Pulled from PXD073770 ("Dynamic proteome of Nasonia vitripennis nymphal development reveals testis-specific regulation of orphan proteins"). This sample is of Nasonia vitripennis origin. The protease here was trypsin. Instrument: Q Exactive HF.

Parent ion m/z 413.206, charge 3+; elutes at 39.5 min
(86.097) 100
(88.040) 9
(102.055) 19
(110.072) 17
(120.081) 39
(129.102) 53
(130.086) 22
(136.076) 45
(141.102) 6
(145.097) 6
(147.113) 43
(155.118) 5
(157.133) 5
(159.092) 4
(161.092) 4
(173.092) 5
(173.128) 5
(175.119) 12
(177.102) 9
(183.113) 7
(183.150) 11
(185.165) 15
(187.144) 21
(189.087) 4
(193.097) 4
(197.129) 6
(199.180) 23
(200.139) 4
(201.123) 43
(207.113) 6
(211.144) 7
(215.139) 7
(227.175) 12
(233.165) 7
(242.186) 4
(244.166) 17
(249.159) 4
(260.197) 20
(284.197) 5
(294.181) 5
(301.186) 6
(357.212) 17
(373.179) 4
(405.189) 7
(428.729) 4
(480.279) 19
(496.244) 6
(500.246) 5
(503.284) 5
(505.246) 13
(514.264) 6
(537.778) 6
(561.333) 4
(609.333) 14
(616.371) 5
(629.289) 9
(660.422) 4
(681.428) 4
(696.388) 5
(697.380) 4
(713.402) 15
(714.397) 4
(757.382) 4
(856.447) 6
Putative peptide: DIRDEEGYLK
Match probability: 99%
Molecular formula: C53H84N14O20
Backbone bonds with an ion: 6 of 9
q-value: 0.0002
Protein: Band 7 domain-containing protein (100122585, A0A7M7IVR6)
Order not fixed by the main ion series: D1-I2, R3-D4, G7-Y8
Peak identities: 147.113 [y1], 260.197 [y2], 480.279 [y4], 505.246 [y8^2], 500.246 [b4], 629.289 [b5], 129.102 [y1-H2O], 130.086 [y1-NH3], 242.186 [y2-H2O], 496.244 [y8-H2O^2], 88.040 [a1], 201.123 [a2], 514.264 [IRDE internal], 86.097 [immonium L/I], 102.055 [immonium E], 136.076 [immonium Y]